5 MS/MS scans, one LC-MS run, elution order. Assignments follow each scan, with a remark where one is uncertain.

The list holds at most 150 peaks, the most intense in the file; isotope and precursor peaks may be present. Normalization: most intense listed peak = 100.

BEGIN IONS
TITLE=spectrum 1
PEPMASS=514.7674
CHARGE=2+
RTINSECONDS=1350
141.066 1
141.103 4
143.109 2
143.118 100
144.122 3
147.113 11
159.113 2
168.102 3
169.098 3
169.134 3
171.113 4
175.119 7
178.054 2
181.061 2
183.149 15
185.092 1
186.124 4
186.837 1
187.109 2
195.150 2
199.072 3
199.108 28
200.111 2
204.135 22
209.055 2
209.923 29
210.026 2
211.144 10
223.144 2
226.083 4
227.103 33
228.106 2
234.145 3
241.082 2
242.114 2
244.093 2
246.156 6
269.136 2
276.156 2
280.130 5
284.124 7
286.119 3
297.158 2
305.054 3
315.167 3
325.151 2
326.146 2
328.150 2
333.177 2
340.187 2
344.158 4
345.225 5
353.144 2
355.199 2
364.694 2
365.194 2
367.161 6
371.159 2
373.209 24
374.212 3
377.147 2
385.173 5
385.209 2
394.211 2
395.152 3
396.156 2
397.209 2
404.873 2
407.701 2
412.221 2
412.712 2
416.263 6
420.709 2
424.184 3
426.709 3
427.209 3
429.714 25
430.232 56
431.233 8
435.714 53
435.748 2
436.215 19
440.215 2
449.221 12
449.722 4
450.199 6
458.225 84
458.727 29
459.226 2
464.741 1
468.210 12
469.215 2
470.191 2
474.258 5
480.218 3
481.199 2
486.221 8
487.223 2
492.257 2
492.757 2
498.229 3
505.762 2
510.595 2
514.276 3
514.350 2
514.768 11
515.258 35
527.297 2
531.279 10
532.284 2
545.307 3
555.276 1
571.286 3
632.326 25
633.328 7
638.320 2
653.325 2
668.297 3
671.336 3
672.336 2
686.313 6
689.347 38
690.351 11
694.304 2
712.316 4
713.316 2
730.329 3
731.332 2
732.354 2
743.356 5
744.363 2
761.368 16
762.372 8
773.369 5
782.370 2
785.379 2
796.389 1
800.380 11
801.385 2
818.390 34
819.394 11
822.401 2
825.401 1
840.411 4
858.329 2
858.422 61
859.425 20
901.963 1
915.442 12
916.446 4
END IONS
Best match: LPEGTTPEK(cam) (favoured) or LPEGTTPE(cam)K (outside chance)
Precursor neutral mass: 1027.520 Da
What each peak is (first sequence): 204.14 = y1 +K(cam), 333.18 = y2 +E, 430.23 = y3 +P, 531.28 = y4 +T, 632.33 = y5 +T, 689.35 = y6 +G, 818.39 = y7 +E, 915.44 = y8 +P, 458.23 = y8 2+, 211.14 = b2 +LP, 340.19 = b3 +E, 397.21 = b4 +G, 825.40 = b8, 186.12 = y1-H2O, 187.11 = y1-NH3, 315.17 = y2-H2O, 412.22 = y3-H2O, 671.34 = y6-H2O, 800.38 = y7-H2O, 449.22 = y8-H2O 2+, 183.15 = a2, 505.76 = p-H2O 2+, 514.77 = p 2+, 284.12 = int(PEG), 328.15 = int(TPE), 385.17 = int(PEGT), 486.22 = int(PEGTT), 431.23 = y3 13C, 449.72 = y8-H2O 2+ 13C, 458.73 = y8 2+ 13C, 459.23 = y8 2+ 13C2, 487.22 = int(PEGTT) 13C, 532.28 = y4 13C, 633.33 = y5 13C, 672.34 = y6-H2O 13C, 690.35 = y6 13C, 801.39 = y7-H2O 13C, 819.39 = y7 13C, 916.45 = y8 13C

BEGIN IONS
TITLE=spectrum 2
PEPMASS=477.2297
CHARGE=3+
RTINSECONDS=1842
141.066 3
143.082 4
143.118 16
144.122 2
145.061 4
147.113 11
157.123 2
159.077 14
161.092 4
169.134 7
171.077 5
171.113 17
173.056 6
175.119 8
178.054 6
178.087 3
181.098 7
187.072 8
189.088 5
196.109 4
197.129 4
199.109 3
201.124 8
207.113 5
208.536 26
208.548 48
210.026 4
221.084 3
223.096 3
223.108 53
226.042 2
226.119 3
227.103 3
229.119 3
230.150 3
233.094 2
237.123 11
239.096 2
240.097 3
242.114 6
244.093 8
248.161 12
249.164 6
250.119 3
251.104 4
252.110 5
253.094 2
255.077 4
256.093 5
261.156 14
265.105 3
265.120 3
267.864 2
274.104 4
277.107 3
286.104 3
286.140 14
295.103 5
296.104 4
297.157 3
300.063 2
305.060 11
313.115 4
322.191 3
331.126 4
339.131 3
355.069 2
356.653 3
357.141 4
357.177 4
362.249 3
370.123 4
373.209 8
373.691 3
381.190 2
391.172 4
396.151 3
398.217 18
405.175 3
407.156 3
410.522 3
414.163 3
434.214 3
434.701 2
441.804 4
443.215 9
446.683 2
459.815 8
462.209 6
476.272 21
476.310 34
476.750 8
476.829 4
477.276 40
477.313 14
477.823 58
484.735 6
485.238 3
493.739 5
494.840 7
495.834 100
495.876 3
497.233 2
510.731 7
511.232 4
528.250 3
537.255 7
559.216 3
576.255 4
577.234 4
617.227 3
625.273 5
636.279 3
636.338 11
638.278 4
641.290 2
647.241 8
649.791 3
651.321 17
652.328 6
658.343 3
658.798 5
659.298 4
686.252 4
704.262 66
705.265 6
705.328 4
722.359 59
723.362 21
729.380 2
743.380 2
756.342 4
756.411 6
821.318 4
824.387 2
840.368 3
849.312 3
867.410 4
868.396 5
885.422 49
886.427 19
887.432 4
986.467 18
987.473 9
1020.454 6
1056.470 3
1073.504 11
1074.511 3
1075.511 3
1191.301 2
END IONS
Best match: LGDASTYAD(-h2o)GVHNK (probable)
Elemental formula: C61H92N18O22
Mass error: +2.7 ppm
Precursor neutral mass: 1428.667 Da
Order not fixed by the main ion series: D9-V11
What each peak is: 147.11 = y1 +K, 261.16 = y2 +N, 398.22 = y3 +H, 651.32 = y6 +D(-h2o)GV, 722.36 = y7 +A, 885.42 = y8 +Y, 443.22 = y8 2+, 986.47 = y9 +T, 493.74 = y9 2+, 1073.50 = y10 +S, 537.26 = y10 2+, 658.80 = y13 2+ +GDA, 171.11 = b2 +LG, 286.14 = b3 +D, 357.18 = b4 +A, 381.19 = y3-NH3, 705.33 = y7-NH3, 867.41 = y8-H2O, 868.40 = y8-NH3, 434.21 = y8-H2O 2+, 434.70 = y8-NH3 2+, 484.74 = y9-H2O 2+, 1056.47 = y10-NH3, 528.25 = y10-H2O 2+, 649.79 = y13-H2O 2+, 576.26 = b12-H2O 2+, 143.12 = a2, 244.09 = int(GDA), 256.09 = int(DAS-H2O), 274.10 = int(DAS), 331.13 = int(GDAS), 391.17 = int(D(-h2o)GVH), 144.12 = a2 13C, 485.24 = y9-H2O 2+ 13C, 652.33 = y6 13C, 659.30 = y13 2+ 13C, 723.36 = y7 13C, 886.43 = y8 13C, 887.43 = y8 13C2, 987.47 = y9 13C, 1074.51 = y10 13C, 1075.51 = y10 13C2

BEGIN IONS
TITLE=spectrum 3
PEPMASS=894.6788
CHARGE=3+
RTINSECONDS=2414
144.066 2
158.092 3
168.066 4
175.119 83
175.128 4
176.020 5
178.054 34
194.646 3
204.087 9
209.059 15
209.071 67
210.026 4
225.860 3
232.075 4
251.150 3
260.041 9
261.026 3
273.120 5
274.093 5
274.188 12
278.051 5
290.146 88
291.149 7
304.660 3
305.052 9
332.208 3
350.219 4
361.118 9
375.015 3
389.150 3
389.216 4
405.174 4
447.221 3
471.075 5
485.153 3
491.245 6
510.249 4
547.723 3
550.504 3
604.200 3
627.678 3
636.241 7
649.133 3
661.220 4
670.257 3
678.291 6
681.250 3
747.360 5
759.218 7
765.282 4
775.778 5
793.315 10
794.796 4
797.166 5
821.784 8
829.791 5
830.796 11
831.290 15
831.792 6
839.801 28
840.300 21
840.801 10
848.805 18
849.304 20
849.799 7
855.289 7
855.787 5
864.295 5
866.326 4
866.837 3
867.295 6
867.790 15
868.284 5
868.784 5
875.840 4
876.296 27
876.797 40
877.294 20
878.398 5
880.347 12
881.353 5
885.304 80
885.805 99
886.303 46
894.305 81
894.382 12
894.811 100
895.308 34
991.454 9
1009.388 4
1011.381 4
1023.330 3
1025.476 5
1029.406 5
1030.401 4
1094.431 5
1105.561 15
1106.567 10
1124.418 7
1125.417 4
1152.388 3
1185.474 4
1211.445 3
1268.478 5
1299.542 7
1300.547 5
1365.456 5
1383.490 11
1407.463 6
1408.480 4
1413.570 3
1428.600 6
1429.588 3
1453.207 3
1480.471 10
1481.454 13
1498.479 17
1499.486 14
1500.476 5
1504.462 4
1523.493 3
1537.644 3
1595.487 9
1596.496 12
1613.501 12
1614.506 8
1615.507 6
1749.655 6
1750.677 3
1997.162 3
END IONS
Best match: HLVC(cam)NGDNDC(cam)LDGSDESDC(cam)EDVR at M+1 (probable)
Elemental formula: C101H157N33O47S3
Precursor neutral mass: 2681.015 Da (M+1 peak)
Order not fixed by the main ion series: H1-L2, N5-L11, C19-E20
What each peak is: 175.12 = y1 +R, 274.19 = y2 +V, 389.22 = y3 +D, 678.29 = y5 +C(cam)E, 793.32 = y6 +D, 880.35 = y7 +S, 1009.39 = y8 +E, 1124.42 = y9 +D, 1211.45 = y10 +S, 1268.48 = y11 +G, 1383.49 = y12 +D, 251.15 = b2 +HL, 350.22 = b3 +V, 510.25 = b4 +C(cam), 1413.57 = b12, 158.09 = y1-NH3, 332.21 = b3-H2O, 881.35 = y7 13C, 1125.42 = y9 13C

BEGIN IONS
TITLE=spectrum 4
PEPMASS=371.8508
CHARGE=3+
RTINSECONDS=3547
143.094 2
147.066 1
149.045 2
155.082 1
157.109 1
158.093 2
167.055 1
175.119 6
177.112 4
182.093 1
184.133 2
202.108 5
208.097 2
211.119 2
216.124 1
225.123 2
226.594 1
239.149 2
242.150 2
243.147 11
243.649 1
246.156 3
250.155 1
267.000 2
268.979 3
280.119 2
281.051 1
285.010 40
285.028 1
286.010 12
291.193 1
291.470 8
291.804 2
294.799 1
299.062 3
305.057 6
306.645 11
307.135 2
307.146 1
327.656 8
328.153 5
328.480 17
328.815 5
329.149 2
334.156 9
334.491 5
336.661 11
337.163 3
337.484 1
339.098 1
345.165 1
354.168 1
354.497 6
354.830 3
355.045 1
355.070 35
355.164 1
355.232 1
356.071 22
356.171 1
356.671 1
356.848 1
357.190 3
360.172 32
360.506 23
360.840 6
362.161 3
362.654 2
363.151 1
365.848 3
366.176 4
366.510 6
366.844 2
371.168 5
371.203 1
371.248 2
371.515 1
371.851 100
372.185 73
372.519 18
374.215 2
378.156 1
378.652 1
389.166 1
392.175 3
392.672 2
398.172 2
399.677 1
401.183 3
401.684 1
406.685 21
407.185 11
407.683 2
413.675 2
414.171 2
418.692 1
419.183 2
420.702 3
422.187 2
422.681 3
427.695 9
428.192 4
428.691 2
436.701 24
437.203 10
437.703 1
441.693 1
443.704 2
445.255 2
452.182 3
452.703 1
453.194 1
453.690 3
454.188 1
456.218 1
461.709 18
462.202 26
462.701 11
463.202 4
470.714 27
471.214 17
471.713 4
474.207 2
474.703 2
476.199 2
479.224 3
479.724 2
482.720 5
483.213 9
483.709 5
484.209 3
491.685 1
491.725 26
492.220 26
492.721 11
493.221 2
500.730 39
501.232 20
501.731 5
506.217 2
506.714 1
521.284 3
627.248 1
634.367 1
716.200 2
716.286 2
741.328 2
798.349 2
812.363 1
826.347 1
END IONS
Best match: LQAEIFQAR with a calcium ion in place of two protons (+37.947 Da); the site is not settled (probable)
Precursor neutral mass: 1112.531 Da
What each peak is: 175.12 = y1 +R, 246.16 = y2 +A, 374.22 = y3 +Q, 521.28 = y4 +F, 634.37 = y5 +I, 401.18 = y6 2+ +E(ca), 436.70 = y7 2+ +A, 291.47 = y7 3+, 500.73 = y8 2+ +Q, 334.16 = y8 3+, 242.15 = b2 +LQ, 157.11 = y1-H2O, 158.09 = y1-NH3, 357.19 = y3-NH3, 392.18 = y6-H2O 2+, 392.67 = y6-NH3 2+, 427.70 = y7-H2O 2+, 491.73 = y8-H2O 2+, 492.22 = y8-NH3 2+, 225.12 = b2-NH3, 365.85 = p-H2O 3+, 366.18 = p-NH3 3+, 371.85 = p 3+, 291.80 = y7 3+ 13C, 334.49 = y8 3+ 13C, 366.51 = p-NH3 3+ 13C, 366.84 = p-NH3 3+ 13C2, 372.19 = p 3+ 13C, 372.52 = p 3+ 13C2, 401.68 = y6 2+ 13C, 437.20 = y7 2+ 13C, 437.70 = y7 2+ 13C2, 492.72 = y8-NH3 2+ 13C, 493.22 = y8-NH3 2+ 13C2, 501.23 = y8 2+ 13C, 501.73 = y8 2+ 13C2

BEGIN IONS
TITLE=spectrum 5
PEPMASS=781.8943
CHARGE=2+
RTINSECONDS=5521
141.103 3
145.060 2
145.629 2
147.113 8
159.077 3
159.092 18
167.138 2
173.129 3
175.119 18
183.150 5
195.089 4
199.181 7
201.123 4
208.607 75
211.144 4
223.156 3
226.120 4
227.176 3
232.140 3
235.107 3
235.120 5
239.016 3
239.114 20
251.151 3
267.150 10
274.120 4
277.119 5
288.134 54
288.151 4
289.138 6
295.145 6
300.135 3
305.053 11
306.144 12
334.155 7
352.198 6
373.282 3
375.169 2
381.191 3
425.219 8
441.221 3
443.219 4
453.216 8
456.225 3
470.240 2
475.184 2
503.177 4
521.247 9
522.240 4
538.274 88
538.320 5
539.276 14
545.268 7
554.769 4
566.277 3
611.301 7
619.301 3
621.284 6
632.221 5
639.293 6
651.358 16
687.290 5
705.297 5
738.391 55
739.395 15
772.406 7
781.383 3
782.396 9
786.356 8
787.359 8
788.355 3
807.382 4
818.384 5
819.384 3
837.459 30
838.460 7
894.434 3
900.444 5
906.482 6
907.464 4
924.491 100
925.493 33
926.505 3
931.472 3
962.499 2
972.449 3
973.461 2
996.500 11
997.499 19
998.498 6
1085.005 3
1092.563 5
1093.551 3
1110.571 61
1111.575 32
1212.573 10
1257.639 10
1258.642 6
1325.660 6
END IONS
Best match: GTFFWSVSIPHER (secure)
Elemental formula: C74H103N19O19
Mass error: +4.0 ppm
Precursor neutral mass: 1561.774 Da
Termini: one end was not made by the enzyme
Order not fixed by the main ion series: G1-T2, H11-E12
What each peak is: 175.12 = y1 +R, 441.22 = y3 +HE, 538.27 = y4 +P, 651.36 = y5 +I, 738.39 = y6 +S, 837.46 = y7 +V, 924.49 = y8 +S, 1110.57 = y9 +W, 1257.64 = y10 +F, 159.08 = b2 +GT, 306.14 = b3 +F, 453.22 = b4 +F, 639.29 = b5 +W, 521.25 = y4-NH3, 906.48 = y8-H2O, 907.46 = y8-NH3, 1092.56 = y9-H2O, 1093.55 = y9-NH3, 288.13 = b3-H2O, 621.28 = b5-H2O, 807.38 = b7-H2O, 425.22 = a4, 611.30 = a5, 173.13 = int(SI-CO), 183.15 = int(IP-CO), 201.12 = int(SI), 211.14 = int(IP), 235.12 = int(PH), 267.15 = int(FF-CO), 274.12 = int(WS), 295.15 = int(FF), 334.16 = int(FW), 159.09 = immonium W, 289.14 = b3-H2O 13C, 539.28 = y4 13C, 739.40 = y6 13C, 838.46 = y7 13C, 925.49 = y8 13C, 1111.58 = y9 13C, 1258.64 = y10 13C

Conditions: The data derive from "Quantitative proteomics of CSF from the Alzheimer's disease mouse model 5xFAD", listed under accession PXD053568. Sample species: Mus musculus. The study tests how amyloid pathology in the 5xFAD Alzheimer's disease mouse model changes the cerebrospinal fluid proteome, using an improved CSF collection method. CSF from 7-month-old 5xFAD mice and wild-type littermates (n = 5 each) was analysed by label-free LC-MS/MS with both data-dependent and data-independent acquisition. Recorded for this sample: material: cerebrospinal fluid. Peptides were produced with trypsin as the protease. Run on Q Exactive HF, fragmented with HCD.